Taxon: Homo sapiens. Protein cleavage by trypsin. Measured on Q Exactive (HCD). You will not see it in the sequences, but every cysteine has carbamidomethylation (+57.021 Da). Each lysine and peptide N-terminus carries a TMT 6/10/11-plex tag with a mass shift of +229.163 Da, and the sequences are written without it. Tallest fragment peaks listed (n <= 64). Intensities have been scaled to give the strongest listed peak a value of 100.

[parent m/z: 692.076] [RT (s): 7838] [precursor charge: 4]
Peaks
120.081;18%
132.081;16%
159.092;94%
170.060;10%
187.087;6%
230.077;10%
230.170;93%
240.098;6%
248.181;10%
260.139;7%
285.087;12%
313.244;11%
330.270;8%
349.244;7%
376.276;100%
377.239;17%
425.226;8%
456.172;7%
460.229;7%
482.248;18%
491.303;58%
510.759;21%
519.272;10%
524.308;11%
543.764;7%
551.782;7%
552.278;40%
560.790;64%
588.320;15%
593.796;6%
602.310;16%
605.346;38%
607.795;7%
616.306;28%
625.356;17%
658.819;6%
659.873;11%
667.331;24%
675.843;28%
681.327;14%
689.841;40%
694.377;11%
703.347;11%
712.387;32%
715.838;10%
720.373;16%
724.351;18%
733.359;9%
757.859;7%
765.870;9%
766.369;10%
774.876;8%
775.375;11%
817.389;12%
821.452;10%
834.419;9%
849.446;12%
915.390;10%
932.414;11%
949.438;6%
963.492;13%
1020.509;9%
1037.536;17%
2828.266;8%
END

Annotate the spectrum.
- 120.081: immonium F
- 159.092: immonium W
- 230.077: int(DN)
- 230.170: whole tag
- 349.244: a1
- 376.276: y1
- 377.239: b1
- 425.226: b5^2
- 482.248: b6^2
- 491.303: y2
- 510.759: b7^2
- 524.308: b2
- 588.320: y3-NH3
- 605.346: y3
- 625.356: b3
- 694.377: b4-H2O
- 703.347: y4-NH3
- 712.387: b4
- 720.373: y4
- 817.389: y5-NH3
- 821.452: a5
- 834.419: y5
- 849.446: b5
- 932.414: y6-NH3
- 949.438: y6
- 963.492: b6
- 1020.509: b7

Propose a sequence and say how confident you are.
  FFTSHNGM(ox)QFSTWDNDNDK (confidence 90%)

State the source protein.
Fibrinogen gamma chain (FGG, P02679), residues 329 to 347.

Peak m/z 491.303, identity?
The ion y2 gives the peak at m/z 491.303; it corresponds to the last 2 residues (DK), charge 1+.